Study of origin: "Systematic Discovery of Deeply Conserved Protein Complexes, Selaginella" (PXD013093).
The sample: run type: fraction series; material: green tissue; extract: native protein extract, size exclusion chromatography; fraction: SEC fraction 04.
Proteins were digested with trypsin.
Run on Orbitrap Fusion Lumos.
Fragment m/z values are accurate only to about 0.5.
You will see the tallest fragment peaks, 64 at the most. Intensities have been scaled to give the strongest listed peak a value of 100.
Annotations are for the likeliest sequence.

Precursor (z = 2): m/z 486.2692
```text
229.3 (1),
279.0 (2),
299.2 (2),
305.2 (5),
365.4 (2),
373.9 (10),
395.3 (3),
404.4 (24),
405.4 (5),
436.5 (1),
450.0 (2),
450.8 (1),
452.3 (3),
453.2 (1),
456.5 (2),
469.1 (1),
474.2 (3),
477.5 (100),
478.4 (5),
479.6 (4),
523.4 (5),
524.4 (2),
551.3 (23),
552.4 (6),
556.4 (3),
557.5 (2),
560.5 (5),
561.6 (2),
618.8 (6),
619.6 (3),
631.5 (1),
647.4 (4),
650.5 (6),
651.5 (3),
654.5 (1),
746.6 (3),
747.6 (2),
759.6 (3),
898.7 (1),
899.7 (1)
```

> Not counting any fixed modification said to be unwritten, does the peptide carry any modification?
None to report.

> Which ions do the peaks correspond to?
305.2: y3 +SAK; 404.4: y4 +V; 560.5: y6 +GV; 746.6: y7 +W; 373.9: y7²⁺; 395.3: b3-NH3; 452.3: b4-NH3; 551.3: b5-NH3; 650.5: b6-NH3; 477.5: precursor-H2O²⁺; 405.4: y4 13C; 453.2: b4-NH3 13C; 552.4: b5-NH3 13C; 561.6: y6 13C; 651.5: b6-NH3 13C

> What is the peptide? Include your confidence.
- QPWGVVSAK 0.99

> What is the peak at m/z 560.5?
For m/z 560.5, the assignment is y6: the last 6 residues (GVVSAK), charge 1+.

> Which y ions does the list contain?
y3, y4, y6 and y7.

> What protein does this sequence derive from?
Rhodanese domain-containing protein (SELMODRAFT_441569, D8RKQ7), residues 131 to 139; it is shared, with other genes numbering 1.